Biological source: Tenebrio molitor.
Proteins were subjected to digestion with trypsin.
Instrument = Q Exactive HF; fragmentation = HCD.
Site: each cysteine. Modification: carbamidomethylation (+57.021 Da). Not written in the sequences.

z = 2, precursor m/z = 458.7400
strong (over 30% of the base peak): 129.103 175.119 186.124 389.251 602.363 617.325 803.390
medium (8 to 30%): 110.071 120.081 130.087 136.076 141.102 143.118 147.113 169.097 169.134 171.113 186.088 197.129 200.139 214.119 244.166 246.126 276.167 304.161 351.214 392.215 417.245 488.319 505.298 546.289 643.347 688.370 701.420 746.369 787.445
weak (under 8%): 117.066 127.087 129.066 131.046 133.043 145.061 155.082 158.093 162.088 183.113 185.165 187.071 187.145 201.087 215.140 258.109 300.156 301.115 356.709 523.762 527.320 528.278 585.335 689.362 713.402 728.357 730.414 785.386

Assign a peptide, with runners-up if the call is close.
LGEAEIER
Estimated probability: 99%

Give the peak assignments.
ion	m/z
a2	143.118
y1-NH3	158.093
b2	171.113
y1	175.119
internal GEA	258.109
b3	300.156
y2	304.161
y3	417.245
y4-H2O	528.278
y4	546.289
y5	617.325
y6-H2O	728.357
y6	746.369
y7-H2O	785.386
y7	803.390

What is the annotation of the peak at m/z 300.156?
m/z 300.156 is labelled b3, which refers to the first 3 residues (LGE), charge 1+.